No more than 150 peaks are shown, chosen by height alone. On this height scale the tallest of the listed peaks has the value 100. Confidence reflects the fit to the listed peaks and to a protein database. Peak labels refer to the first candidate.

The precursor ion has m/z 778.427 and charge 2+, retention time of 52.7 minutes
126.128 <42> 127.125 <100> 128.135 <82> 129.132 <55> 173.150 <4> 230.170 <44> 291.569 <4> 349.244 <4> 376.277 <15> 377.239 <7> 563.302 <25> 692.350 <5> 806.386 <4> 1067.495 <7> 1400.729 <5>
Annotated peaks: y1 at 376.277, b1 at 377.239, b3 at 563.302, b4 at 692.350, b5 at 806.386, b7 at 1067.495, a1 at 349.244, whole tag at 230.170, reporter ion at 126.128, reporter ion at 127.125, reporter ion at 128.135, reporter ion at 129.132
Call: (+229.16)-FADENFNLK(+229.16)
Confidence: almost certain
Modified residues: a TMT 6/10/11-plex tag on the N-terminus and a TMT 6/10/11-plex tag on K9
Formula: C66[13C]8H112N14[15N]2O20
Monoisotopic mass: 1554.8448 Da
Intensity explained: 97%
Precursor neutral mass: 1554.839 Da
Residues the ladder does not order: A2-D3, F6-N7

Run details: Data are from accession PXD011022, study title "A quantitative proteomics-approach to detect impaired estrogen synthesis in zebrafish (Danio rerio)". The sample comes from Danio rerio. Conditions of this sample: material: liver; time: 21 days exposure. The protein sample was treated with trypsin for digestion. Measured on Q Exactive.